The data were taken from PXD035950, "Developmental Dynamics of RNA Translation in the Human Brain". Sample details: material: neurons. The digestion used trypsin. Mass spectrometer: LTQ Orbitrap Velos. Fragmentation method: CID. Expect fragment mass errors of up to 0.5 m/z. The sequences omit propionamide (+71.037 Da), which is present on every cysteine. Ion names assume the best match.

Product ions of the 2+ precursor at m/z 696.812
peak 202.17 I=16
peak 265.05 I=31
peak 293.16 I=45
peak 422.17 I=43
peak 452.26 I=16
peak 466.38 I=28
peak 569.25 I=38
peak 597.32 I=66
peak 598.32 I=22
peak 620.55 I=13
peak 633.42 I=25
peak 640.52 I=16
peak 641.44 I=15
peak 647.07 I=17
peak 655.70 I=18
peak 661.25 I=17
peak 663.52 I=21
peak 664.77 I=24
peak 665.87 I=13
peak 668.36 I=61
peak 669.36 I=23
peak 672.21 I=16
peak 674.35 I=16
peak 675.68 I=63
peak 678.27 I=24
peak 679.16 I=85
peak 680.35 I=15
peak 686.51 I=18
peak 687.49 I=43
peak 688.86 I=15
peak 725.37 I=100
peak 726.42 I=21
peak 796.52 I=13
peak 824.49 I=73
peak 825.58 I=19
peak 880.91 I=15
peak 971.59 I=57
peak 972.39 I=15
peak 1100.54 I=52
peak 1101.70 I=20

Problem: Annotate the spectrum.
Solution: {"y(6)": 725.37, "y(7)": 824.49, "y(5)": 597.32, "b(5)": 668.36, "y(8)": 971.59, "y(9)": 1100.54, "b(2)": 293.16, "prec-H2O^2": 687.49, "b(3)": 422.17, "b(4)": 569.25, "a(2)": 265.05, "y(4)": 466.38, "b(5) isotope": 669.36, "y(5) isotope": 598.32, "y(6) isotope": 726.42, "y(9) isotope": 1101.70, "y(7) isotope": 825.58, "b(6)": 796.52}

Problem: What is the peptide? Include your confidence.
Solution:
1. YEEFVQMM[+15.9949]TAK: fairly confident
2. YEEFVQM[+15.9949]MTAK: doubtful

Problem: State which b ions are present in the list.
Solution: b2, b3, b4, b5 and b6.

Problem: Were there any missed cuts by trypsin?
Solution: No.